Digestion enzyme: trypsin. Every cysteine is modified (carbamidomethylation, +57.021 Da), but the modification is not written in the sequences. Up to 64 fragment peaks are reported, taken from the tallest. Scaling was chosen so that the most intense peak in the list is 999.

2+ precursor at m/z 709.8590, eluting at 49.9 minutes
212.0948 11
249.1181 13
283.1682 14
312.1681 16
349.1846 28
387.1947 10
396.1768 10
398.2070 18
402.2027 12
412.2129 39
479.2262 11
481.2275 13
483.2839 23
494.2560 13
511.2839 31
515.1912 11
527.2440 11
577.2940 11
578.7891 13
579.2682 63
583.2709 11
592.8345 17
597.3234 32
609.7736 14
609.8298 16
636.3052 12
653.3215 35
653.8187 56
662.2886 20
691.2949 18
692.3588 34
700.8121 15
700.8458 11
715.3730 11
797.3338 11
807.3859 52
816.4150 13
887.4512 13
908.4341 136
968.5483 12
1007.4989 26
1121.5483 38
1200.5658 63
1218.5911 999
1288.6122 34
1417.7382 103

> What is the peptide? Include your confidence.
LSPNVTDITEMAK
Probability: 0.99

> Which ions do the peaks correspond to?
y11 (1218.59), y8 (908.43), y5 (579.27), y12++ isotope (653.82), y7 (807.39), b4 (412.21), y10 (1121.55), y12++ (653.32), y6 (692.36), y12-NH3 (1288.61), b5 (511.28), y3 (349.18), y9 (1007.50), b5-NH3 (494.26), prec-H2O++ (700.85), int(PNVTD) (527.24)

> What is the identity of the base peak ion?
m/z 1218.5911: y11, the last 11 residues (PNVTDITEMAK), charge 1+.

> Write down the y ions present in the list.
y3, y5, y6, y7, y8, y9, y10, y11 and y12.